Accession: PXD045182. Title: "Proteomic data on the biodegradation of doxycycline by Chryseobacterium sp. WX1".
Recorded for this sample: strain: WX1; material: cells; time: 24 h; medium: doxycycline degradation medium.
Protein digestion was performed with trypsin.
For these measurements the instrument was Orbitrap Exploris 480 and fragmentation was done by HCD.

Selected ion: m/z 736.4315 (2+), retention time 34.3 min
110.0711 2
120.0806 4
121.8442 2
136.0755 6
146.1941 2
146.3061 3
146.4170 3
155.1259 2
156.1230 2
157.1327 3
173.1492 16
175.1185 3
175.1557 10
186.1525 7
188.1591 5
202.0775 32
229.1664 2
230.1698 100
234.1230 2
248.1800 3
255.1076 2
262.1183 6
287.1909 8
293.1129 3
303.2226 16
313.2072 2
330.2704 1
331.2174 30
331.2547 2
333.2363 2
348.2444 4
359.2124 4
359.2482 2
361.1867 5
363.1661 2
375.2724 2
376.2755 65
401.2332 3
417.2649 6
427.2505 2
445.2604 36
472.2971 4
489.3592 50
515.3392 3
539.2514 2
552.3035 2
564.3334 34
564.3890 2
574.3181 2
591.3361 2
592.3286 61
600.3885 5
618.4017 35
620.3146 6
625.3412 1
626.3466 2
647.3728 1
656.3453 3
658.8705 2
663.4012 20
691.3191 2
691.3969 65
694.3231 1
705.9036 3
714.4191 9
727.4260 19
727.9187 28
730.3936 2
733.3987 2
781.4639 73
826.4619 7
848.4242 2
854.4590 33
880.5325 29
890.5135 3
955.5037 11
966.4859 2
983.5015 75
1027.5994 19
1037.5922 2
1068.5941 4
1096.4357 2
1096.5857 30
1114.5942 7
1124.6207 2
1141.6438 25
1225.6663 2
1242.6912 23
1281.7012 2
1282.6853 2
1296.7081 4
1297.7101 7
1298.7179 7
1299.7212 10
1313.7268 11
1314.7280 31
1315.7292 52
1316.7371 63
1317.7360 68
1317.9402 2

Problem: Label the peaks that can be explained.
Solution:
y1 +K(+229.16) 376.2755
y2 +I 489.3592
y3 +E 618.4017
y4 +Y 781.4639
y5 +V 880.5325
y6 +F 1027.5994
y7 +N 1141.6438
b1 +(+229.16)-T 331.2174
b2 +N 445.2604
b3 +F 592.3286
b4 +V 691.3969
b5 +Y 854.4590
b6 +E 983.5015
b7 +I 1096.5857
y1-NH3 359.2482
y3-H2O 600.3885
y7-NH3 1124.6207
b2-H2O 427.2505
b3-H2O 574.3181
a1 303.2226
a2 417.2649
a3 564.3334
a4 663.4012
a5 826.4619
a6 955.5037
a7 1068.5941
precursor-H2O^2 727.4260
precursor-NH3^2 727.9187
int NF-CO 234.1230
int NF 262.1183
int YE 293.1129
int NFV 361.1867
int FVYE 539.2514
imm F 120.0806
imm Y 136.0755
tag ion 230.1698

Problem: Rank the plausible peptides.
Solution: (+229.16)-TNFVYEIK(+229.16) (0.99)

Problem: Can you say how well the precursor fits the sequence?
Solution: The calculated m/z equals 736.4317; accordingly, the error equals -0.2 ppm.